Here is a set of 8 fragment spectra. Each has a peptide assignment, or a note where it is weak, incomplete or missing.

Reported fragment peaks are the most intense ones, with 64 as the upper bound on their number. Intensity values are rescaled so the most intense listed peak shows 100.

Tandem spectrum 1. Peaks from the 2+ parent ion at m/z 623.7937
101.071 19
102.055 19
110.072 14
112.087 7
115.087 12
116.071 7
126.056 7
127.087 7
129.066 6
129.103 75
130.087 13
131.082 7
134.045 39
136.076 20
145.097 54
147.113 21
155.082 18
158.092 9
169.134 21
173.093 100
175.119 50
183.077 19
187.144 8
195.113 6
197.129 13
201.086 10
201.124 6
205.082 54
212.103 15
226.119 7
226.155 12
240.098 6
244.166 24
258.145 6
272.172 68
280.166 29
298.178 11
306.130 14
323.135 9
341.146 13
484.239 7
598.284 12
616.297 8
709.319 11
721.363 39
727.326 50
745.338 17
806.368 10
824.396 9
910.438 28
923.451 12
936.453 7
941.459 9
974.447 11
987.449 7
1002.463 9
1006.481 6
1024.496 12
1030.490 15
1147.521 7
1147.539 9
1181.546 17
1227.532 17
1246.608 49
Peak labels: y1 = 134.05; y2 = 205.08; y3 = 306.13; b2 = 201.09; b6 = 616.30; b7 = 745.34; b9 = 941.46; y5-H2O = 484.24; b2-H2O = 183.08; b3-H2O = 240.10; b4-H2O = 341.15; b6-H2O = 598.28; b7-H2O = 727.33; b9-H2O = 923.45; b10-H2O = 1024.50; a1 = 102.06; a2 = 173.09; int(PVT-H2O) = 280.17; int(PVT) = 298.18
Top hit: EAGTKEEPVTAD
Reliability: very high
Modified residues: none; Share of listed intensity explained: 36%; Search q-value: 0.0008; Taxon: Homo sapiens

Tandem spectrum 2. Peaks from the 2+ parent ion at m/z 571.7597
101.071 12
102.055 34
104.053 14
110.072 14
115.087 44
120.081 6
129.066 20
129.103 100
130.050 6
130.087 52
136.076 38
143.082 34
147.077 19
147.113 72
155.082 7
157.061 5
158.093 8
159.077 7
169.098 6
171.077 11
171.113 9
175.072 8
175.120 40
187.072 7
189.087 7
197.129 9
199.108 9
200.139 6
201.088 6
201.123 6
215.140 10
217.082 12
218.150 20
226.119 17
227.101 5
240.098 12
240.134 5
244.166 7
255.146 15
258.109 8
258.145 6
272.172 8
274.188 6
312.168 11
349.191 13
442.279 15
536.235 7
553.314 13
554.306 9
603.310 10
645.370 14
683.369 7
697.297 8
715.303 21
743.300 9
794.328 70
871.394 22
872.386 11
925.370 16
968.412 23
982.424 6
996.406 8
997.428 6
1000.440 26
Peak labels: y1 = 147.11; y2 = 218.15; y3 = 349.19; y7 = 715.30; y9 = 871.39; y10 = 1000.44; b2 = 143.08; b9 = 794.33; b10 = 925.37; b11 = 996.41; y1-H2O = 129.10; y1-NH3 = 130.09; y2-H2O = 200.14; y2-NH3 = 201.12; y7-H2O = 697.30; y10-H2O = 982.42; a2 = 115.09; a11 = 968.41; int(SA) = 159.08; int(EG) = 187.07; int(AE) = 201.09; int(AEG-H2O) = 240.10; int(VSA-H2O) = 240.13; int(AEG) = 258.11; int(VSA) = 258.15; imm(E) = 102.06; imm(M) = 104.05
Top hit: AAEGVSAADMAK plus a sodium ion in place of a proton (+21.982 Da), site not determined
Reliability: high
Taxon: Homo sapiens

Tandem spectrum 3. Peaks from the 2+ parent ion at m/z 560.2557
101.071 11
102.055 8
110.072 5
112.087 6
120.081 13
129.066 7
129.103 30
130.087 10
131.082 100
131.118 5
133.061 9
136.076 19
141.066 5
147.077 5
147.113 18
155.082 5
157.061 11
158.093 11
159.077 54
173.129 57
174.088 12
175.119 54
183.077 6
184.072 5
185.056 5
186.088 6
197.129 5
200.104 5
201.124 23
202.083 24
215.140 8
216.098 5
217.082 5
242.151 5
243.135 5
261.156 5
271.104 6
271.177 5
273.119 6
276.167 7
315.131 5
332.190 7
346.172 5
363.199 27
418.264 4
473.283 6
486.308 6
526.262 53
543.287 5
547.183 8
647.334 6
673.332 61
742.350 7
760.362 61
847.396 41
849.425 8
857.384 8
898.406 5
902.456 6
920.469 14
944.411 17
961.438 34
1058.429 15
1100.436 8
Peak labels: y1 = 175.12; y2 = 276.17; y3 = 363.20; y4 = 526.26; y5 = 673.33; y6 = 760.36; y7 = 847.40; y8 = 961.44; b2 = 159.08; b3 = 273.12; y1-NH3 = 158.09; y3-NH3 = 346.17; y6-H2O = 742.35; y8-NH3 = 944.41; b2-H2O = 141.07; a2 = 131.08; int(NS-CO) = 174.09; int(NS-H2O) = 184.07; int(AN) = 186.09; int(NS) = 202.08; imm(R-NH3) = 112.09; imm(F) = 120.08; imm(Y) = 136.08
Top hit: SANSSFYSTR
Reliability: very high
Modified residues: none; Share of listed intensity explained: 62%; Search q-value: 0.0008; Taxon: Homo sapiens

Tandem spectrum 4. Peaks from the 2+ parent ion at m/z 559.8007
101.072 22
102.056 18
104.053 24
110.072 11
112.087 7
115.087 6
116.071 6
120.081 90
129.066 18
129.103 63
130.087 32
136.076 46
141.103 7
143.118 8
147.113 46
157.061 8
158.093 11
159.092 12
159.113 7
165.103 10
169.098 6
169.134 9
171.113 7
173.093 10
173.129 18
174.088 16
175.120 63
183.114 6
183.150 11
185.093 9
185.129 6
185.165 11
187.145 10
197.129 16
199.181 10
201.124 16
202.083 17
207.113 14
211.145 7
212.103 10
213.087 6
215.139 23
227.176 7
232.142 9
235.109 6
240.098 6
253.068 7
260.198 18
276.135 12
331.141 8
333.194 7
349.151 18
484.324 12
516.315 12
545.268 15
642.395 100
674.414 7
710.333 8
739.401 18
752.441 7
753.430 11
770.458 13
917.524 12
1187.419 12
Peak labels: y1 = 175.12; y2 = 232.14; y6 = 642.40; y7 = 770.46; y8 = 917.52; b2 = 202.08; b3 = 349.15; y1-NH3 = 158.09; y7-H2O = 752.44; y7-NH3 = 753.43; b3-H2O = 331.14; a2 = 174.09; imm(Q) = 101.07; imm(R-NH3) = 112.09; imm(F) = 120.08
Top hit: NSFQPSLLGR
Reliability: very high
Modified residues: none; Share of listed intensity explained: 37%; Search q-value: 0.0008; Taxon: Homo sapiens

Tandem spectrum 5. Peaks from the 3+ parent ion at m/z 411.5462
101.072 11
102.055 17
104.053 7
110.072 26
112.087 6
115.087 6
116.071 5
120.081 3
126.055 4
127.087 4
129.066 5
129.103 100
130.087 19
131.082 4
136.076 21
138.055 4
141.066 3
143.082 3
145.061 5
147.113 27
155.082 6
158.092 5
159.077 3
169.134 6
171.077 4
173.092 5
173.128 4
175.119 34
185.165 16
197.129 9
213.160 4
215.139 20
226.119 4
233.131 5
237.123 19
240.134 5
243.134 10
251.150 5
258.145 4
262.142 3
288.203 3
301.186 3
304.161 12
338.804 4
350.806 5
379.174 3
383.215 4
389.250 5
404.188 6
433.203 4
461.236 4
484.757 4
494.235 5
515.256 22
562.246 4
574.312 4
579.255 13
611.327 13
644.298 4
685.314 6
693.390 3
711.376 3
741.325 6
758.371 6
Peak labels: y1 = 147.11; y4 = 461.24; y5 = 574.31; y6 = 711.38; y8(2+) = 484.76; y1-H2O = 129.10; y1-NH3 = 130.09; y2-NH3 = 258.15; a2 = 237.12; imm(Q) = 101.07; imm(E) = 102.06; imm(H) = 110.07; imm(Y) = 136.08
Top hit: TYKEHLEGQK
Reliability: high
Modified residues: none; Share of listed intensity explained: 43%; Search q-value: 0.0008; Taxon: Homo sapiens

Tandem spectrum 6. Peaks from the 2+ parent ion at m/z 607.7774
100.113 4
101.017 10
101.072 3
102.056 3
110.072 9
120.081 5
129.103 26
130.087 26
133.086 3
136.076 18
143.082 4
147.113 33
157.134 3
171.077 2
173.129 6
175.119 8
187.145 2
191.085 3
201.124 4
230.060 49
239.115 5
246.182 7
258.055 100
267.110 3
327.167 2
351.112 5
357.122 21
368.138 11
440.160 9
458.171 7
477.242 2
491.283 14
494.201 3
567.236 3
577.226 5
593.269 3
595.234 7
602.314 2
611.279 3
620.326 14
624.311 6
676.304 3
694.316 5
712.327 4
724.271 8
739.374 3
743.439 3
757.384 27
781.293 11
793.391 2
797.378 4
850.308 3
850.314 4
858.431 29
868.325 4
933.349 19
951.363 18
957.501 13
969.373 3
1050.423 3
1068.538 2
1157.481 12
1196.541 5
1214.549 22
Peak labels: none made
Top hit: unknown

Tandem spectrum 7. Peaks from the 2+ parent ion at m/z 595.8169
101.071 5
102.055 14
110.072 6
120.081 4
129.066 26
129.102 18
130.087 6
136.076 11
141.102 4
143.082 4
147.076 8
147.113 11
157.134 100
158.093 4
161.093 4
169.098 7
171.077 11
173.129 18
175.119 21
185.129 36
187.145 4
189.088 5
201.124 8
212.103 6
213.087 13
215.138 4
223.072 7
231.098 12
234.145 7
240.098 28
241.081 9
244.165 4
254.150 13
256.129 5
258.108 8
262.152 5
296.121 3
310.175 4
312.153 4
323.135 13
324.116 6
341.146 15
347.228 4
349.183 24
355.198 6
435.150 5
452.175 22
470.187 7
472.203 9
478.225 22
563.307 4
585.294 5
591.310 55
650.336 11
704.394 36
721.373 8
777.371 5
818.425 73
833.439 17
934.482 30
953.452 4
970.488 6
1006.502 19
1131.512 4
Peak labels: y1 = 147.11; y2 = 234.15; y3 = 347.23; y5 = 563.31; y6 = 650.34; y7 = 721.37; y8 = 818.43; y10 = 1006.50; b2 = 185.13; y1-H2O = 129.10; y1-NH3 = 130.09; b3-H2O = 254.15; b4-H2O = 355.20; a2 = 157.13; a3 = 244.17; int(PAS) = 256.13; int(PASSE) = 472.20; imm(E) = 102.06
Top hit: AISTPASSEISK
Reliability: very high
Modified residues: none; Share of listed intensity explained: 40%; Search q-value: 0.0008; Taxon: Homo sapiens

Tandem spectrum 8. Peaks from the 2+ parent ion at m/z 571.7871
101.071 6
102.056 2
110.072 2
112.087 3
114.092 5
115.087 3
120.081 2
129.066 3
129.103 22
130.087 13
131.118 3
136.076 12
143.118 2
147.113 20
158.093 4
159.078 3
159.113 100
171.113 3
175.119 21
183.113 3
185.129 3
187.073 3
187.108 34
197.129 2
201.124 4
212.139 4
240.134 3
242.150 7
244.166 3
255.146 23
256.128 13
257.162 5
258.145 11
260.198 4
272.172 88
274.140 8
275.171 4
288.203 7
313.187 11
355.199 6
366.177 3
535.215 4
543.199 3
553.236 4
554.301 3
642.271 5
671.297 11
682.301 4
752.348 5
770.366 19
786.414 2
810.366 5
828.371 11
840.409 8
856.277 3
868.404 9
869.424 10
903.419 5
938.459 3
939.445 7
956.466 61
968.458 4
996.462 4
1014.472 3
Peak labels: y1 = 147.11; y2 = 275.17; y6 = 671.30; y7 = 770.37; y9 = 956.47; b2 = 187.11; b3 = 274.14; b9 = 868.40; b10 = 996.46; y1-H2O = 129.10; y1-NH3 = 130.09; y2-H2O = 257.16; y2-NH3 = 258.15; y7-H2O = 752.35; y9-H2O = 938.46; y9-NH3 = 939.45; b3-H2O = 256.13; b4-H2O = 355.20; a2 = 159.11; a9 = 840.41; int(TG) = 159.08; int(VT-H2O) = 183.11; int(VT) = 201.12; imm(Q) = 101.07
Top hit: SVSVVTGSEQK + a sodium ion in place of a proton (+21.982 Da) (site open)
Reliability: high
Taxon: Homo sapiens

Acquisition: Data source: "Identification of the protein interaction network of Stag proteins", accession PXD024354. Material from Homo sapiens was analysed. Chromatin fractionation, SA1 or IgG immunoprecipitation, short SDS-PAGE run, in-gel TCEP reduction, chloroacetamide alkylation, trypsin digestion; nanoLC C18 60 min gradient on Q Exactive Plus, DDA top10 HCD, MaxQuant LFQ and MSstats. Digestion enzyme: trypsin. Fragments with a clear isotope pattern were recalculated as singly charged ions.